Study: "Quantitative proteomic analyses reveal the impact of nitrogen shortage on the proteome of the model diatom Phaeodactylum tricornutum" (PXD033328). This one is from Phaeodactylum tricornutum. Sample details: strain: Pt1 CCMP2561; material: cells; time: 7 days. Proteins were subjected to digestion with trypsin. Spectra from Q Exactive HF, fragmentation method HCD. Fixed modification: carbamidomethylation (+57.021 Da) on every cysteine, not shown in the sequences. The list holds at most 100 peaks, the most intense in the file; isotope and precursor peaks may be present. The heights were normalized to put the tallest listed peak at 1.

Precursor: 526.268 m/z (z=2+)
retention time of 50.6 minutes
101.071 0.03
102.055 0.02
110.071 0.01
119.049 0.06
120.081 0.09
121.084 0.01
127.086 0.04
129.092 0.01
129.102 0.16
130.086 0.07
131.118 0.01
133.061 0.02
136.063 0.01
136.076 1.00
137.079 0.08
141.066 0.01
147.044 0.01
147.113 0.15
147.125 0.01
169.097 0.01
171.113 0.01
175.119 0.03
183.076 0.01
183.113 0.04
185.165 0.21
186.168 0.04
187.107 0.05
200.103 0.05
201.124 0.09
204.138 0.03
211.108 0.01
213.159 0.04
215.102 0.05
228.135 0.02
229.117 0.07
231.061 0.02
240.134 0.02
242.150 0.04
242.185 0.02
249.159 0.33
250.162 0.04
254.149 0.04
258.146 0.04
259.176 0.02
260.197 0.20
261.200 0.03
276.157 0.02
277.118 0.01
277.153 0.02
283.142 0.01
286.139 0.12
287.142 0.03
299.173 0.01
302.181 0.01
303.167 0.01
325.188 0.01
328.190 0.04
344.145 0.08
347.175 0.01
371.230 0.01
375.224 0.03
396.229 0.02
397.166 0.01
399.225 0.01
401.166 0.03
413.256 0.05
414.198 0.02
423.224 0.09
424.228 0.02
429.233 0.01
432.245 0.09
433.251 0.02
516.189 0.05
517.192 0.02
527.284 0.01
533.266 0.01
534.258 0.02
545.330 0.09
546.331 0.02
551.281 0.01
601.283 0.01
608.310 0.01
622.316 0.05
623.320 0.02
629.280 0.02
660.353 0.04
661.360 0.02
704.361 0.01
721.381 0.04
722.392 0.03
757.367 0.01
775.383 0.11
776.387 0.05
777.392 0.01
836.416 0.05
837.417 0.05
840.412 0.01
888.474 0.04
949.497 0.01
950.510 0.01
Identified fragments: 147.11 = y1 +K; 260.20 = y2 +L; 375.22 = y3 +D; 432.25 = y4 +G; 545.33 = y5 +I; 660.35 = y6 +D; 775.38 = y7 +D; 888.47 = y8 +L; 277.15 = b2 +YL; 129.10 = y1-H2O; 130.09 = y1-NH3; 242.19 = y2-H2O; 757.37 = y7-H2O; 249.16 = a2; 171.11 = int(IG); 201.12 = int(LD-CO); 229.12 = int(LD); 231.06 = int(DD); 286.14 = int(DIG); 344.15 = int(LDD); 399.23 = int(IGDL); 401.17 = int(DDIG); 136.08 = imm Y; 137.08 = imm Y M+1; 250.16 = a2 M+1; 261.20 = y2 M+1; 287.14 = int(DIG) M+1; 433.25 = y4 M+1; 546.33 = y5 M+1; 661.36 = y6 M+1; 776.39 = y7 M+1; 777.39 = y7 M+2
Putative IDs:
#1 YLDDIGDLK - near certain, 99%
Formula: C47H74N10O17 | Calculated monoisotopic mass: 1050.5233 Da | Share of listed intensity explained: 62% | Backbone bonds with an ion: 8 of 8 | Protein's organism: Phaeodactylum tricornutum | Precursor neutral mass: 1050.521 Da
Further peaks fit a co-eluting peptide: VLDVAQFEK [z=2] - 213.16 = b2; 276.16 = y2; 423.22 = y3; 551.28 = y4; 622.32 = y5; 836.42 = y7; 949.50 = y8